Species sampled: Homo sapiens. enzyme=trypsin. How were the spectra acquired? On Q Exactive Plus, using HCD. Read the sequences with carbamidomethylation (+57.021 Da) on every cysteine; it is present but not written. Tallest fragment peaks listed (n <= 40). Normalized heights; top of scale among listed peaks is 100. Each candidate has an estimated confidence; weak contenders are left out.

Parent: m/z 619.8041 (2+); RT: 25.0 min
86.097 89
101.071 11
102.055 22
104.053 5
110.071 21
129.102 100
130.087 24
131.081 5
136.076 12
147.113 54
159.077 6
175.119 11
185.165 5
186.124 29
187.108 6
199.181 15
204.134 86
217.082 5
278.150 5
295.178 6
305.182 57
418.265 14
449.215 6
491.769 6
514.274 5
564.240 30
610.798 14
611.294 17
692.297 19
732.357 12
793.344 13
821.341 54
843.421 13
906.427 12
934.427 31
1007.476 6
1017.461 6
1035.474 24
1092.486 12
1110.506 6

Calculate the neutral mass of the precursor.
1237.594 Da, where the mass equals 2 times (m/z − 1.00728).

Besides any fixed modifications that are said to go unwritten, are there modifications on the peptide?
No, nothing to report.

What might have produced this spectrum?
RYEDQELTGK (very strong, 99%)

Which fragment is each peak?
86.097,imm(L/I)
101.071,imm(Q)
102.055,imm(E)
129.102,y1-H2O
130.087,y1-NH3
131.081,internal-TG-CO
136.076,imm(Y)
147.113,y1
159.077,internal-TG
186.124,y2-H2O
187.108,y2-NH3
204.134,y2
305.182,y3
418.265,y4
449.215,b3
564.240,b4
610.798,p-H2O++
611.294,p-NH3++
692.297,b5
793.344,a6
821.341,b6
906.427,a7
934.427,b7
1007.476,a8
1017.461,b8-H2O
1035.474,b8
1092.486,b9

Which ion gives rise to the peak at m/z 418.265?
m/z 418.265: y4, the last 4 residues (LTGK), charge 1+.